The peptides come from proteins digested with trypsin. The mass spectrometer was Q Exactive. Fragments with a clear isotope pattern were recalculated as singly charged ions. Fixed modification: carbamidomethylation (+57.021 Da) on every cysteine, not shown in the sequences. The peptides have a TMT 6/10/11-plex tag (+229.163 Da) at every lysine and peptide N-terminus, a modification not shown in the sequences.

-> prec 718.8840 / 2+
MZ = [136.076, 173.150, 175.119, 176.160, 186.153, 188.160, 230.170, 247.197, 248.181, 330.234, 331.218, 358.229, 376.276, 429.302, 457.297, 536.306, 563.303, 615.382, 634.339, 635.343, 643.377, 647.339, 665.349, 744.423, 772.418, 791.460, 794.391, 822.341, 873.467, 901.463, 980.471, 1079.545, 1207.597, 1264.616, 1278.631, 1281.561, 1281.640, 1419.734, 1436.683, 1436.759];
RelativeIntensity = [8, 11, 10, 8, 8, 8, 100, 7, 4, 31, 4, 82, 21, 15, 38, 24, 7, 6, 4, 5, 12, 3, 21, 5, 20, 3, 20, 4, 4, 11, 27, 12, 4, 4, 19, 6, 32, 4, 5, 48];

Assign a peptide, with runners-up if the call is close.
QVWEECK [secure, 99%]

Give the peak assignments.
cleaved tag	230.17
a(1)	330.23
b(1)	358.23
y(1)	376.28
a(2)	429.30
b(2)	457.30
y(2)	536.31
a(3)	615.38
b(3)	643.38
y(3)-H2O	647.34
y(3)	665.35
a(4)	744.42
b(4)	772.42
y(4)	794.39
a(5)	873.47
b(5)	901.46
y(5)	980.47
y(6)	1079.55
parent	1436.76

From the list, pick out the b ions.
b1, b2, b3, b4 and b5.

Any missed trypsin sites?
There are none.